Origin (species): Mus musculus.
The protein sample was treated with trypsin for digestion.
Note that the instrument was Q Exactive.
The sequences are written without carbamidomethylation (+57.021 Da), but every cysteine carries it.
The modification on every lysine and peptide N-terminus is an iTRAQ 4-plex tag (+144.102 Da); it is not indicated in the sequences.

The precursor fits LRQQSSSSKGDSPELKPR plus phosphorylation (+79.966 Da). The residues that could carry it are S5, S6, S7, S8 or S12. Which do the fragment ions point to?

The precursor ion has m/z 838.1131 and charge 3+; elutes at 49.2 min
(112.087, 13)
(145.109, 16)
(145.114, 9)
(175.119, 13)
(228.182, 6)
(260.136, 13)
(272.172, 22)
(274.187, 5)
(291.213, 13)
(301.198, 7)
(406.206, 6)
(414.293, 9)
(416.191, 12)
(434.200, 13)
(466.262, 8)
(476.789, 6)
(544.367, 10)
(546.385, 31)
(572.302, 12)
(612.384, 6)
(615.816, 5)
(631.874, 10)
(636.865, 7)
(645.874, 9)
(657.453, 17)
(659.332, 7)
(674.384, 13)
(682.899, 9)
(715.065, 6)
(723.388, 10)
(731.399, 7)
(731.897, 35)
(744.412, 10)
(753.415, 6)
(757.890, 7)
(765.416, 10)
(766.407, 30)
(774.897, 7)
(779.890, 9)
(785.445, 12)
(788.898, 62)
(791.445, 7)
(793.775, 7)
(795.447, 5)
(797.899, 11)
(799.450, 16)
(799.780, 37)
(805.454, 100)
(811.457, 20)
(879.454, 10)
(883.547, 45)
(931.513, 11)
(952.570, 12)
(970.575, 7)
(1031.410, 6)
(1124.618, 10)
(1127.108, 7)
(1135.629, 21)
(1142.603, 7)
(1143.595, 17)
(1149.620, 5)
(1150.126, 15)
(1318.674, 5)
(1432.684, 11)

S12, not S8, is consistent with b9++ at 645.874, b10++ at 674.384 and b11++ at 731.897. b10++ at 674.384, b11++ at 731.897 and b7 at 931.513: consistent with S12, not with S7. b10++ at 674.384, b11++ at 731.897 and b7 at 931.513 can be explained by S12 but not by S6. The answer is S12, corresponding to LRQQSSSSKGDS[+79.9663]PELKPR.

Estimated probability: 99%
Fragment matches: 112.087 = Imm-R-NH3; 145.109 = cleaved tag; 175.119 = y1; 272.172 = y2; 414.293 = b2; 466.262 = b7++; 476.789 = y7-H3PO4++; 544.367 = y3; 612.384 = int. PELK; 636.865 = b9-H2O++; 645.874 = b9++; 657.453 = y4; 674.384 = b10++; 723.388 = b11-NH3++; 731.897 = b11++; 766.407 = b12-H3PO4++; 805.454 = precursor-H3PO4+++; 879.454 = b14-H3PO4++; 883.547 = y6; 931.513 = b7; 952.570 = y7-H3PO4; 1124.618 = y9-H3PO4